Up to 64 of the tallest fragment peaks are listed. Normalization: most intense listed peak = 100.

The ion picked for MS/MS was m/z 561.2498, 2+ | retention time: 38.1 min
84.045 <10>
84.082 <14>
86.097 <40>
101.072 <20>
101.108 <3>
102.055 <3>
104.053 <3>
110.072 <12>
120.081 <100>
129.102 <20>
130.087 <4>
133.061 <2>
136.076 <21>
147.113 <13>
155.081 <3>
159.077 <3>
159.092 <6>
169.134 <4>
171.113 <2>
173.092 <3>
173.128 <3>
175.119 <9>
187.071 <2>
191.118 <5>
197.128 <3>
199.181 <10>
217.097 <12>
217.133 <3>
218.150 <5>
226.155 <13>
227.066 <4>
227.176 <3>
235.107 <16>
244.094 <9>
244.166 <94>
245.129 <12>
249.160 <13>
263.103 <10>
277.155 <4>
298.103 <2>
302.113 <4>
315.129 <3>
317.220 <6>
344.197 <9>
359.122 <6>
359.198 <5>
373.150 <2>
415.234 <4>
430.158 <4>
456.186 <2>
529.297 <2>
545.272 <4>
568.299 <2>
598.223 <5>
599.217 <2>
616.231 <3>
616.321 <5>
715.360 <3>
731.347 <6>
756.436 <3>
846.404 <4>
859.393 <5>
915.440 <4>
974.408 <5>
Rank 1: FDQDAWDPK
Confidence: near certain, 99%
Modified residues: none; Chemical formula: C51H68N12O17; Monoisotopic mass: 1120.4825 Da; Cleavages seen: 7 of 8; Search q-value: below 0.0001; Neutral mass: 1120.485 Da
Ions assigned:
ion	m/z
imm Q-NH3	84.045
imm K-NH3	84.082
imm Q	101.072
imm K	101.108
imm F	120.081
y1-H2O	129.102
y1-NH3	130.087
y1	147.113
int(DA-CO)	159.077
imm W	159.092
int(DA)	187.071
y2-H2O	226.155
a2	235.107
int(DQ)	244.094
y2	244.166
b2	263.103
int(WD)	302.113
int(QDA)	315.129
int(DQD)	359.122
y3	359.198
b3-H2O	373.150
int(DQDA)	430.158
y4	545.272
y6	731.347
y7	859.393
y8	974.408

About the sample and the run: Species sampled: Myxococcus xanthus DK 1622. The sample: strain: DK1622 derivative. Protease for the digest: trypsin. Instrument of acquisition: Q Exactive.